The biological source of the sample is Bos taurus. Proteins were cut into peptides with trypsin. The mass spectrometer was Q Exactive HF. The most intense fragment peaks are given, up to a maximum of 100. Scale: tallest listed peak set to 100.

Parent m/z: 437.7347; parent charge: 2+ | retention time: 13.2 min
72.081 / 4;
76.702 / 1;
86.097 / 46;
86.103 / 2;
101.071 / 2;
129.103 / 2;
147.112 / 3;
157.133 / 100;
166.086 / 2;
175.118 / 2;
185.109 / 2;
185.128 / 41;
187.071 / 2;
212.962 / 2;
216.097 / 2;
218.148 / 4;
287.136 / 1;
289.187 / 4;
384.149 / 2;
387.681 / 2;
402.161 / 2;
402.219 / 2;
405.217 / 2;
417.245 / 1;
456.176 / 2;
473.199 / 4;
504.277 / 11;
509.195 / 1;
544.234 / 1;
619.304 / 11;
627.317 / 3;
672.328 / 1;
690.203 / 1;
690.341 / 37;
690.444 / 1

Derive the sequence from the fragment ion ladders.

The precursor has m/z 437.7347 and charge 2+, which gives a neutral mass of 873.455 Da.

Stepping through the y ions from the C-terminus, beginning from water plus a proton (19.018):
y1 147.112: +128.094 = K
y2 218.148: +71.036 = A
y3 289.187: +71.039 = A
y4 417.245: +128.058 = Q
y5 504.277: +87.032 = S
y6 619.304: +115.027 = possibly D
y7 690.341: +71.037 = A
Between the last y ion and the whole peptide (MH+): 184.12 = a gap that could be A + L/I

Sequence with mass gaps: <184.12>A<115.027>SQAAK.

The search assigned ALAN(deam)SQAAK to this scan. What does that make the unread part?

AL weighs 184.121, for the gap of 184.12.
N(deam) weighs 115.027, for the gap of 115.027.
Total: 873.456 Da calculated, 873.455 Da from the precursor.

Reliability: near certain
Matched peaks:
  147.112 y1
  218.148 y2
  289.187 y3
  417.245 y4
  504.277 y5
  619.304 y6
  690.341 y7
  402.219 y8++
  185.128 b2
  129.103 y1-H2O
  672.328 y7-H2O
  157.133 a2
  187.071 int. AN(deam)
  216.097 int. SQ
  287.136 int. SQA
  402.161 int. AN(deam)SQ
  86.097 immonium L/I
  101.071 immonium Q